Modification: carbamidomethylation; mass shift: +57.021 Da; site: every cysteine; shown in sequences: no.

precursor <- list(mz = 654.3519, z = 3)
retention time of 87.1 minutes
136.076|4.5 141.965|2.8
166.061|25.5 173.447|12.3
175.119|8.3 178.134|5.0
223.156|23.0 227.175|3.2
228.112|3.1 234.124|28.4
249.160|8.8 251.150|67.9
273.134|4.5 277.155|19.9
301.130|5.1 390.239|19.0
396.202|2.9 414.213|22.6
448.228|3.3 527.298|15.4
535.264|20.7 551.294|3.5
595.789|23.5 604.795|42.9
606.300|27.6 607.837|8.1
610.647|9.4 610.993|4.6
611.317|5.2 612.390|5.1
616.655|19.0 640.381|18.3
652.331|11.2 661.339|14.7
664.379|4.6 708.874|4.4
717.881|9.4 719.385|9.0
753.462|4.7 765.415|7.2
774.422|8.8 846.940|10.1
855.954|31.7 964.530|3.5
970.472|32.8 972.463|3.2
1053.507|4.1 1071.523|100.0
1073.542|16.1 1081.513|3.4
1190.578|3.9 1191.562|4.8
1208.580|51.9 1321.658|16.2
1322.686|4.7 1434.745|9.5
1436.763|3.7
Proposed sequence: LHYLLLHTD[-18.0106]GPLASSWR
Estimated probability: 0.85
Mods: dehydration on D9
Monoisotopic mass: 1960.0319 Da
Error: +1.0 ppm
Bonds covered: 13 of 16
Organism: Homo sapiens
Measured neutral mass: 1960.034 Da
Residues whose order the peaks leave open: D9-P11, S15-W16
Interpreted peaks: y10 1071.52, b2 251.15, y11 1208.58, y11++ 604.80, y9 970.47, y15++ 855.95, y5 606.30, y11-H2O++ 595.79, a2 223.16, b3 414.21, y4 535.26, internal YL 277.16, internal YLL 390.24, y16+++ 616.66, b5 640.38, y12 1321.66, b4 527.30, y12++ 661.34, y12-H2O++ 652.33, y15-H2O++ 846.94, y13 1434.75, y13++ 717.88, y6 719.39, internal YL-CO 249.16, y14++ 774.42, y1 175.12, y14-H2O++ 765.42, internal HY 301.13, a5 612.39, y11-NH3 1191.56, b6 753.46, internal HY-CO 273.13, Y immonium 136.08, y13-H2O++ 708.87, y10-H2O 1053.51, y11-H2O 1190.58, y3 448.23, internal LL 227.18, b3-H2O 396.20

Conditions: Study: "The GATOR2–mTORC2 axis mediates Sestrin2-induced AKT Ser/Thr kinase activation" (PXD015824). The sample was sourced from Homo sapiens. Sample conditions: strain: HepG2; material: cell lysate; extract: anti-Flag pull-down; time: 24 h after adenovirus. The peptides result from digestion with trypsin. Acquisition details: instrument Orbitrap Fusion, fragmentation HCD.